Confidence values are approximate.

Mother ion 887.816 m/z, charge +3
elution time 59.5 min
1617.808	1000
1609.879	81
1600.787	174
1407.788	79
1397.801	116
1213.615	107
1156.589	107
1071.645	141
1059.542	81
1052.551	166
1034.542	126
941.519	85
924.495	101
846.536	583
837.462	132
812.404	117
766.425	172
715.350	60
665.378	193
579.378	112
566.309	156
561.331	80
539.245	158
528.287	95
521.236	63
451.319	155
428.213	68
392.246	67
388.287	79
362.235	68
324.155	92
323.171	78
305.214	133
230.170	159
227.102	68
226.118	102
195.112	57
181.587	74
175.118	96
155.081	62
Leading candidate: (+304.21)-SSSVTASQPPESQPQPGLQK(+304.21)
Conf.: very high
Next best: none found
Modifications: a TMTpro tag on the N-terminus and a TMTpro tag on K20
Monoisotopic mass: 2660.4267 Da
Matched intensity: 47%
Cleavages seen: 11 of 19
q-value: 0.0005
Protein match: Protein PRRC2B (Prrc2b, Q7TPM1)
Identified fragments:
846.536 → y5
665.378 → b4
766.425 → b5
1052.551 → b8
539.245 → int. PPESQ
566.309 → b3
451.319 → y1
1071.645 → y7
305.214 → whole tag
837.462 → b6
1034.542 → b8-H2O
579.378 → y2
924.495 → b7
324.155 → int. PPE
1609.879 → y12
323.171 → int. QPP
392.246 → b1

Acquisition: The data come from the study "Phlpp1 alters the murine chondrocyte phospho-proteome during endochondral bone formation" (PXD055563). The origin of the sample is Mus musculus. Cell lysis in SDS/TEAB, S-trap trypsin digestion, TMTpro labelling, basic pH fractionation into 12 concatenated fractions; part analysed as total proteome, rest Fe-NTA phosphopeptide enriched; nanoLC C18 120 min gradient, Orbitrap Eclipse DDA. Proteolysis was carried out with trypsin.